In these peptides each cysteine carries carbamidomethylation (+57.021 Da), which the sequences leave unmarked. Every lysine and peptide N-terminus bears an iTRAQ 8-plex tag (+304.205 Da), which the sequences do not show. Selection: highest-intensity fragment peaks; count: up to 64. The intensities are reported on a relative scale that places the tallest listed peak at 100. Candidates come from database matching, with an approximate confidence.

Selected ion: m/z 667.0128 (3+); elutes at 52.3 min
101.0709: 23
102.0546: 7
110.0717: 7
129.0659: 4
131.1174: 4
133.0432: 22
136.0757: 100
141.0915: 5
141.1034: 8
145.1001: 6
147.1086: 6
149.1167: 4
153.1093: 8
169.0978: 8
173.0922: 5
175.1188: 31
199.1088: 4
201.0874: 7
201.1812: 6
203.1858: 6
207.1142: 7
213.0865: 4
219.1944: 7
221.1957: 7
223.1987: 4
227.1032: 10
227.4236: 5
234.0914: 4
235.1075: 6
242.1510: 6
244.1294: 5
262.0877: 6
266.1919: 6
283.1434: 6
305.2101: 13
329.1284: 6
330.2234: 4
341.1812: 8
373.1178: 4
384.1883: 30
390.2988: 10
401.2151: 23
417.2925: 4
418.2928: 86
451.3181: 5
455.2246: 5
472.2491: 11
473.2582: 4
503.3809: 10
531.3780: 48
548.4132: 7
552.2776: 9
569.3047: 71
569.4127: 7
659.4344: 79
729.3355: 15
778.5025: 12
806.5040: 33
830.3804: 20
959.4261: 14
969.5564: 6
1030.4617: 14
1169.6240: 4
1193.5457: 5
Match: LLQFYAETCPAPER
Match confidence: very high
Modified residues: only the fixed ones
Share of listed intensity explained: 83%
Bond coverage: 12 of 13
Observed mass: 1998.017 Da
Order taken from the database: P12-E13
Marked peaks:
* 101.07 = imm Q
* 102.05 = imm E
* 133.04 = imm C(cam)
* 136.08 = imm Y
* 141.10 = internal PA-CO
* 169.10 = internal PA
* 173.09 = internal AE-CO
* 175.12 = y1
* 199.11 = internal PE-CO
* 201.09 = internal AE
* 207.11 = internal YA-CO
* 227.10 = internal PE
* 234.09 = internal TC-CO
* 235.11 = internal YA
* 242.15 = internal LQ
* 262.09 = internal TC
* 305.21 = whole tag
* 329.13 = internal CPA
* 384.19 = y3-NH3
* 390.30 = a1
* 401.22 = y3
* 418.29 = b1
* 455.22 = y4-NH3
* 472.25 = y4
* 503.38 = a2
* 531.38 = b2
* 552.28 = y5-NH3
* 569.30 = y5
* 659.43 = b3
* 729.34 = y6
* 806.50 = b4
* 830.38 = y7
* 959.43 = y8
* 969.56 = b5
* 1030.46 = y9
* 1193.55 = y10

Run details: The analysed material came from Capra hircus. The sample: strain: Anhui white goat; material: ovary; itraq mix: prepubertal and pubertal ovaries. Protein digestion was performed with trypsin. Source instrument: Q Exactive HF.